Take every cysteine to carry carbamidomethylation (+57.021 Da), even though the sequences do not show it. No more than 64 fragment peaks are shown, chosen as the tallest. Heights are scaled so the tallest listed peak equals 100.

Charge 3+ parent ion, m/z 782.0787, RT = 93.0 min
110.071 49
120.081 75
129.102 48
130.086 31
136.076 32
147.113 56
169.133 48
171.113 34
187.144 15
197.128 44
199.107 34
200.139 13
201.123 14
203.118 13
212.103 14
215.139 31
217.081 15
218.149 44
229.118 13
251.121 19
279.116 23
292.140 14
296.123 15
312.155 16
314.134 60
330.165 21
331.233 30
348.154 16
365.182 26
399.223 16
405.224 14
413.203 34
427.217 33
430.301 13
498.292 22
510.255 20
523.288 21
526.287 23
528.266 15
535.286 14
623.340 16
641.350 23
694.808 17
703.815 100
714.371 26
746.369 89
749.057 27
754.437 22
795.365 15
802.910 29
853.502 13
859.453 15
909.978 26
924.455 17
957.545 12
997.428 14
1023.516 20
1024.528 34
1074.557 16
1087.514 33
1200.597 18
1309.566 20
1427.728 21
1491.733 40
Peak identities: [(110.071, "imm H"), (129.102, "y1-18"), (130.086, "y1-17"), (136.076, "imm Y"), (147.113, "y1"), (169.133, "a2"), (171.113, "internal PT-28"), (187.144, "internal LT-28"), (197.128, "b2"), (199.107, "internal PT"), (200.139, "y2-18"), (201.123, "y2-17"), (215.139, "internal LT"), (217.081, "internal TD"), (218.149, "y2"), (229.118, "internal DL"), (292.140, "internal PGH"), (296.123, "internal PTD-18"), (312.155, "internal TDL-18"), (314.134, "internal PTD"), (330.165, "internal TDL"), (331.233, "y3"), (405.224, "internal LPGH"), (413.203, "b4"), (427.217, "internal PTDL"), (430.301, "y4"), (498.292, "a5"), (526.287, "b5"), (528.266, "internal PTDLT"), (641.350, "internal PTDLTL"), (714.371, "y13-64^2"), (746.369, "y13^2"), (749.057, "y20^3"), (802.910, "y14^2"), (853.502, "b8"), (859.453, "y15^2"), (909.978, "y16^2"), (924.455, "y8"), (1023.516, "y9-64"), (1074.557, "y19^2"), (1087.514, "y9"), (1200.597, "y10"), (1427.728, "y13-64"), (1491.733, "y13")]
Peptide candidates:
1. VPTDLTLLPGHLYMM(ox)SEVLAK, probability 50%
2. VPTDLTLLPGHLYM(ox)MSEVLAK, probability 45%
Species: Homo sapiens
Precursor neutral mass: 2343.214 Da

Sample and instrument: Organism of origin: Homo sapiens. Experimental condition: material: saliva; clinical group: healthy; fraction: 8. Protein digestion was performed with trypsin. Fragmented using HCD.